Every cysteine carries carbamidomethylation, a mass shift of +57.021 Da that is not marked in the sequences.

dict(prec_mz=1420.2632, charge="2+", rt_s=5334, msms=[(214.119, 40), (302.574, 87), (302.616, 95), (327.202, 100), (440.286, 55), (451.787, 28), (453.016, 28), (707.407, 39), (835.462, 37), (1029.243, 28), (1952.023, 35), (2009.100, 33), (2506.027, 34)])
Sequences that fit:
* NVLIYDLGGGTFDVSLLNIQGGVFTVK - 90%
Calculated monoisotopic mass: 2838.5167 Da
Precursor error: -1.7 ppm
Species: Aspergillus brasiliensis
Measured neutral mass: 2838.512 Da
Fragment matches: 707.407 -> y7, 835.462 -> y8, 1952.023 -> y19, 2009.100 -> y20, 214.119 -> b2, 327.202 -> b3, 440.286 -> b4

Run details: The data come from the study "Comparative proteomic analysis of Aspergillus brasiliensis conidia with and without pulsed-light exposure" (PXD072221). organism=Aspergillus brasiliensis CBS 101740. Sample conditions: strain: CBS 101740; material: conidia; treatment: untreated control; dose: 0 J/cm2. The proteins underwent trypsin digestion. Instrument | Q Exactive HF.